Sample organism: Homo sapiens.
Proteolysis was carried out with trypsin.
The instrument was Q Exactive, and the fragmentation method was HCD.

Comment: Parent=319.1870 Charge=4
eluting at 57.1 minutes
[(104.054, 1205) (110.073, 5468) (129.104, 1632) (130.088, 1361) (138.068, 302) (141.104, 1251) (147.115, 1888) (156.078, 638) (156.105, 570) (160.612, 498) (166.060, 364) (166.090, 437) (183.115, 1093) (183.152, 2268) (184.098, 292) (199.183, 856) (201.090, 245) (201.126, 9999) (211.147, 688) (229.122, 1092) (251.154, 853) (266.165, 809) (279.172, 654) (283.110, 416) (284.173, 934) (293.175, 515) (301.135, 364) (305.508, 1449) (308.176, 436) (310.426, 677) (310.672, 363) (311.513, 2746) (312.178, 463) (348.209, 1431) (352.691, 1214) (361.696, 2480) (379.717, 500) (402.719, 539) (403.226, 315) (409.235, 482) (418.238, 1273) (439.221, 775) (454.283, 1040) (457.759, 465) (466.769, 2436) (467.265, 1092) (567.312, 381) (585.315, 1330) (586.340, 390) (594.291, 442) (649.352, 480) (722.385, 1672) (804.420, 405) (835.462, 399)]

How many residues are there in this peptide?
It has 11 residues.

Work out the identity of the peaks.
a2 = 201.126; imm. H = 110.073; y8(3+) = 311.513; y6(2+) = 361.696; y8(2+) = 466.769; int. LP-28 = 183.152; y1 = 147.115; y6 = 722.385; y1-18 = 129.104; int. PLH = 348.209; y1-17 = 130.088; y7(2+) = 418.238; imm. M = 104.054; b2 = 229.122; y4 = 454.283; y2 = 284.173; int. LH = 251.154; y2-18 = 266.165; int. LHMG = 439.221; int. LP = 211.147; int. PLHMGL = 649.352; int. GLH = 308.176; y7 = 835.462

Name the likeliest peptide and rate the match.
* DLLPLHMGLHK - 0.99

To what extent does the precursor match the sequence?
Since the calculated m/z is 319.1826, the error works out to +13.8 ppm.

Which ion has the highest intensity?
The ion a2 gives the peak at m/z 201.126; it corresponds to the first 2 residues (DL), charge 1+, minus CO.

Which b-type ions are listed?
b2.